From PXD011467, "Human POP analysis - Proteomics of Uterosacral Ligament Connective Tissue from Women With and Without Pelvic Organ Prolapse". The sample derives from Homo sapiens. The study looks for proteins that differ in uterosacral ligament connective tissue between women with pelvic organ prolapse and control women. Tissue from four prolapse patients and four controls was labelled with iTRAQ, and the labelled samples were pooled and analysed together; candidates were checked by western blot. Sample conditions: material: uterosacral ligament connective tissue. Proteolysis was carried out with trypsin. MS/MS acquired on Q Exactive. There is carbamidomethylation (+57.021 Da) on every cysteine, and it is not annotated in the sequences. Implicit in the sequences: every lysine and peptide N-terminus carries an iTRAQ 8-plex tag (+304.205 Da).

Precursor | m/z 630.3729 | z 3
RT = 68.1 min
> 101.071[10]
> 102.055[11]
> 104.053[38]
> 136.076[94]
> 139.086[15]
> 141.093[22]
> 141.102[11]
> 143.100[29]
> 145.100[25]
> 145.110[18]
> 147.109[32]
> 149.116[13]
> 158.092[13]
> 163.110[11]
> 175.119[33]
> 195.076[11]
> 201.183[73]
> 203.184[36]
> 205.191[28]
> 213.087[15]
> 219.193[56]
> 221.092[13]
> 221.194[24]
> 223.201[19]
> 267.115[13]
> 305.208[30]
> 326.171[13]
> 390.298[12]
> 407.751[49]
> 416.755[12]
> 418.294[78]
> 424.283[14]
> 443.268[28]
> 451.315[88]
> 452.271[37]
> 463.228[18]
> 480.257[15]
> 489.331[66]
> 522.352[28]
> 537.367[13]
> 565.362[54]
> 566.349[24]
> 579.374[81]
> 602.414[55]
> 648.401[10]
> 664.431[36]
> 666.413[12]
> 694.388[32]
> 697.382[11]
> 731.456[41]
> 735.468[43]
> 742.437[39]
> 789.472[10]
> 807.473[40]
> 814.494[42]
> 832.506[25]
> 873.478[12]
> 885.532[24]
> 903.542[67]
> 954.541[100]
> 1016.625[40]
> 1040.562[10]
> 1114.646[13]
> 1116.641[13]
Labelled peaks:
451.315,y1
522.352,y2
579.374,y3
742.437,y4
873.478,y5
418.294,b1
489.331,b2
602.414,b3
731.456,b4
832.506,b5
903.542,b6
1016.625,b7
1040.562,y7-NH3
814.494,b5-H2O
885.532,b6-H2O
390.298,a1
221.092,int(YG)
102.055,imm. E
104.053,imm. M
136.076,imm. Y
305.208,cleaved tag
Matches:
* LALETALMYGAK - 0.99
Modifications: only the fixed ones | Elemental formula: C72[13C]14H145N19[15N]2O23S | Calculated monoisotopic mass: 1888.0953 Da | Precursor error: +0.8 ppm | Intensity explained: 45% | Protein: Coagulation factor XIII A chain (F13A1, P00488) | Residues: 493-504 | Species: Homo sapiens | Precursor neutral mass: 1888.097 Da | Order not shown by the fragments: none